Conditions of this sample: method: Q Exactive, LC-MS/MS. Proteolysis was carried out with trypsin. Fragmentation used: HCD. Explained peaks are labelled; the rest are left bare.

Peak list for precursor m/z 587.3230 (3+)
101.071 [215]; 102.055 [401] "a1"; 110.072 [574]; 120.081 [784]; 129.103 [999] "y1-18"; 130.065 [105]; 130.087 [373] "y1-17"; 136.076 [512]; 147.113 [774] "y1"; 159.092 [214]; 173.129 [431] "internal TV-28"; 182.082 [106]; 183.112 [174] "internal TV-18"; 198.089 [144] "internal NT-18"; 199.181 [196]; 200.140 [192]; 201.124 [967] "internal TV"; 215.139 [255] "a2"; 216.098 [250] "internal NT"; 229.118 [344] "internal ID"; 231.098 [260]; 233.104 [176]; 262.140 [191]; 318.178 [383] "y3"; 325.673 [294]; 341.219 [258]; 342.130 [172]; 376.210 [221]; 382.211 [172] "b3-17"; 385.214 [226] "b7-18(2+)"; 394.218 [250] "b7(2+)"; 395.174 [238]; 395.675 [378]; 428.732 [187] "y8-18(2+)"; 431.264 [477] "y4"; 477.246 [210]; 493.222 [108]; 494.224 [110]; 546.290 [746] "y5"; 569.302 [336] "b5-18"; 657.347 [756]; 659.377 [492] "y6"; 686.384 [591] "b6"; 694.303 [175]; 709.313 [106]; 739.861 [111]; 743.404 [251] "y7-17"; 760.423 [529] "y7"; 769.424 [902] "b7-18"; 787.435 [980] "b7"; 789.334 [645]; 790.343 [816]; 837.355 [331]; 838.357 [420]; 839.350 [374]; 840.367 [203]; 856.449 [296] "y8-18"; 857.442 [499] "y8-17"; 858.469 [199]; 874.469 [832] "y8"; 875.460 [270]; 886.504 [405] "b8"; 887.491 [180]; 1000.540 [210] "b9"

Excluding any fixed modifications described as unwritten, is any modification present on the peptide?
No.

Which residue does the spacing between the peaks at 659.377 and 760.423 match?
The step is 101.046; threonine (T) has residue mass 101.048 and matches it.

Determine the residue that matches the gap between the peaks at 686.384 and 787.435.
The spacing comes out at 101.051. That corresponds to threonine (T), residue mass 101.048.

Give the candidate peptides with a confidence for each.
EIRSTVTVNTIDLGNK
Confidence: very strong, 99%

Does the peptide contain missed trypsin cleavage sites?
1, C-terminal to R3.

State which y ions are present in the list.
y1, y3, y4, y5, y6, y7 and y8.

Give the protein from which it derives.
Inositol 1,4,5-trisphosphate-gated calcium channel ITPR2 (ITPR2, Q14571), residues 1820 to 1835.

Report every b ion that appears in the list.
b6, b7, b8 and b9.